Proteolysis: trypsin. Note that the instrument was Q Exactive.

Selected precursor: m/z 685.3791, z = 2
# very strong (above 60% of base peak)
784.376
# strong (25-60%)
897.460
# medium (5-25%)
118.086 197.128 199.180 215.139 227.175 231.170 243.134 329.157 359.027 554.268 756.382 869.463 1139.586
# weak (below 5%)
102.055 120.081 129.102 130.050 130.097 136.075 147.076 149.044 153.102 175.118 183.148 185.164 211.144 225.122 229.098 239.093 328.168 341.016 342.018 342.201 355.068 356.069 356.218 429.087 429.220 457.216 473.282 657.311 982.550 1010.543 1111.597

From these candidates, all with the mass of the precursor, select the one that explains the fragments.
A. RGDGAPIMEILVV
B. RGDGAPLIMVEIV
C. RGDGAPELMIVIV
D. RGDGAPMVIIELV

RGDGAPMVIIELV, choice D.

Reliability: high, 99%
Annotation:
118.086,y(1) +V
231.170,y(2) +L
329.157,b(3) +RGD
457.216,b(5) +GA
554.268,b(6) +P
784.376,b(8) +MV
897.460,b(9) +I
1010.543,b(10) +I
1139.586,b(11) +E
342.201,y(3)-H2O
429.220,a(5)
756.382,a(8)
869.463,a(9)
982.550,a(10)
1111.597,a(11)
199.180,int. II-CO
215.139,int. IE-CO
225.122,int. IE-H2O
227.175,int. II
243.134,int. IE
328.168,int. PMV
356.218,int. IIE
102.055,immonium E